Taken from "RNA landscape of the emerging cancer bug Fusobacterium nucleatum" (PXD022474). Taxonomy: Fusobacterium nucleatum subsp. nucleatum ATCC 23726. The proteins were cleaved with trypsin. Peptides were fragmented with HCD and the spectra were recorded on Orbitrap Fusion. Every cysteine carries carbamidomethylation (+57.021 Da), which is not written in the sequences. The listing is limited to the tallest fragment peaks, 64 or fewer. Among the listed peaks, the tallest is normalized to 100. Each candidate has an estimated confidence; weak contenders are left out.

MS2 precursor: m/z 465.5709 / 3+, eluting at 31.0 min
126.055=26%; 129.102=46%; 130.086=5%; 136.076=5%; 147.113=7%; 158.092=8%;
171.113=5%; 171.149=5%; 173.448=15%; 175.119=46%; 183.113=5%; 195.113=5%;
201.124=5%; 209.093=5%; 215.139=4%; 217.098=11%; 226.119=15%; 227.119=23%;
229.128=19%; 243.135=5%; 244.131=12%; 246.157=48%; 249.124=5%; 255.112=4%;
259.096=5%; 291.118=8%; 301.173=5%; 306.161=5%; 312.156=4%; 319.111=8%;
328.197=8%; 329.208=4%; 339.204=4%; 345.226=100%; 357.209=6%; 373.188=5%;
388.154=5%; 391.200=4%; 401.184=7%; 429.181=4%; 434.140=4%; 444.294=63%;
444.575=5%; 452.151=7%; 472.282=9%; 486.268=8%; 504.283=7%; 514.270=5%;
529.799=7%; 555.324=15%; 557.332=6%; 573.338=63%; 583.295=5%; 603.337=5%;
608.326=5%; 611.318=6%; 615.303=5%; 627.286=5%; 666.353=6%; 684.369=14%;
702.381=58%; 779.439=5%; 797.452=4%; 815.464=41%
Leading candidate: [Acetyl]-M[Oxidation]FDKLEEVVAR (confidence 0.99)
Elemental formula: C61H99N15O20S
Calculated mass: 1393.6912 Da
Precursor mass error: -0.2 ppm
Intensity explained: 65%
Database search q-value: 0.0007
Measured neutral mass: 1393.691 Da
Order taken from the database: none
Fragment ions: y1-NH3 (158.092), int(VA) (171.113), y1 (175.119), int(LE-CO) (215.139), y2-NH3 (229.128), int(LE) (243.135), int(DK) (244.131), y2 (246.157), b2-H2O (319.111), y3-NH3 (328.197), y3 (345.226), b3-CH4SO (388.154), int(FDK) (391.200), b3-H2O (434.140), y4 (444.294), b3 (452.151), y8 2+ (472.282), int(FDKL) (504.283), y9 2+ (529.799), y5-H2O (555.324), y5 (573.338), y10 2+ (603.337), y6-H2O (684.369), y6 (702.381), y7-H2O (797.452), y7 (815.464)